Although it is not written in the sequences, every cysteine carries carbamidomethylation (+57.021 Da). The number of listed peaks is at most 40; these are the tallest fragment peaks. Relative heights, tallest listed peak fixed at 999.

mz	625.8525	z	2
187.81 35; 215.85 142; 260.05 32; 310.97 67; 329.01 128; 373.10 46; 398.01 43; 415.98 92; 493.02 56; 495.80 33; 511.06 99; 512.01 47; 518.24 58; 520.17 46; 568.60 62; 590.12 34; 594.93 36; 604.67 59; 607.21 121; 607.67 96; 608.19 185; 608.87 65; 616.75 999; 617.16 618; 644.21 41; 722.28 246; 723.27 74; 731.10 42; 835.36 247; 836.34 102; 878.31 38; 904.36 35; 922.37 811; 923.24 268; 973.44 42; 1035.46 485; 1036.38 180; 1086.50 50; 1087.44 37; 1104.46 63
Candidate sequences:
  NTLSLDSFLLK, probability 0.99
Elemental formula: C57H95N13O18 | Calculated monoisotopic mass: 1249.6918 Da | Precursor mass error: -1.1 ppm | Cleavages seen: 10 of 10 | Precursor neutral mass: 1249.690 Da | Order taken from the database: none
Annotated peaks: 215.85 (b2), 260.05 (y2), 310.97 (b3-H2O), 329.01 (b3), 373.10 (y3), 398.01 (b4-H2O), 415.98 (b4), 511.06 (b5-H2O), 518.24 (y9 2+), 520.17 (y4), 568.60 (y10 2+), 590.12 (y5-NH3), 607.21 (y5), 616.75 (precursor-H2O 2+), 644.21 (b6), 722.28 (y6), 723.27 (y6 M+1), 731.10 (b7), 835.36 (y7), 836.34 (y7 M+1), 878.31 (b8), 904.36 (y8-H2O), 922.37 (y8), 923.24 (y8 M+1), 973.44 (b9-H2O), 1035.46 (y9), 1036.38 (y9 M+1), 1086.50 (b10-H2O), 1104.46 (b10)

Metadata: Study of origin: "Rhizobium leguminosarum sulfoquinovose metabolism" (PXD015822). Organism(s): Rhizobium cf. leguminosarum. Sample conditions: material: whole cell lysate; treatment: sulfoquinovose. For digestion, trypsin was used. The spectra come from LTQ Orbitrap Elite, and fragmentation was by CID. MS2 resolution: low (0.5 m/z tolerance).